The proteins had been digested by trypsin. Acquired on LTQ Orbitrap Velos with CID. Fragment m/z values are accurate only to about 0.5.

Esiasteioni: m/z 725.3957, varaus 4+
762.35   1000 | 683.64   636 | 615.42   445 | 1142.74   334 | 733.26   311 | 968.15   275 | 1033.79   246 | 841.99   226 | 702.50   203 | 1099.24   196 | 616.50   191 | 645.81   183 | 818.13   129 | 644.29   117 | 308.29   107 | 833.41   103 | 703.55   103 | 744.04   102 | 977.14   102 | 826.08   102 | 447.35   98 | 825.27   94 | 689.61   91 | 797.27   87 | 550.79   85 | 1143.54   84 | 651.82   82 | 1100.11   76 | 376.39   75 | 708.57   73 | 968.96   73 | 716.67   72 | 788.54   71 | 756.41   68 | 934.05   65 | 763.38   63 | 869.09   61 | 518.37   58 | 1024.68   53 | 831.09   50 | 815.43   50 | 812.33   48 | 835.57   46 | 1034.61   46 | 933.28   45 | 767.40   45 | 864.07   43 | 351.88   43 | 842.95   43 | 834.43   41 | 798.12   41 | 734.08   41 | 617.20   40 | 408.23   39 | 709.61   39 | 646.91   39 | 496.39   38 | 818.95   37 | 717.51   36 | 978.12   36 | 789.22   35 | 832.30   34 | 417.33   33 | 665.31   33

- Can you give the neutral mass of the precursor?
  Subtract 1.00728 from the m/z and multiply the result by 4: 2897.554 Da.

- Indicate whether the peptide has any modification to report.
  Yes, the peptide bears a TMT 6/10/11-plex tag on the N-terminus, a TMT 6/10/11-plex tag on K5 and a TMT 6/10/11-plex tag on K21.

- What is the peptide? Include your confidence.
  (tmt)-GSQDK(tmt)EAIQAYSESLMSPAAK(tmt)
Conf.: 99%

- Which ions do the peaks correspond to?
  615.42,y4
1142.74,b17²⁺
968.15,b14-H2O²⁺
1033.79,b15²⁺
702.50,y5
1099.24,b16²⁺
616.50,y4 iso1
644.29,b8²⁺
308.29,y4²⁺
833.41,y6
703.55,y5 iso1
744.04,b10²⁺
977.14,b14²⁺
447.35,y2
376.39,y1
708.57,b9²⁺
869.09,b12²⁺
518.37,y3
351.88,y5²⁺
834.43,y6 iso1
417.33,y6²⁺

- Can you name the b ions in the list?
  b8, b9, b10, b12, b14, b15, b16 and b17.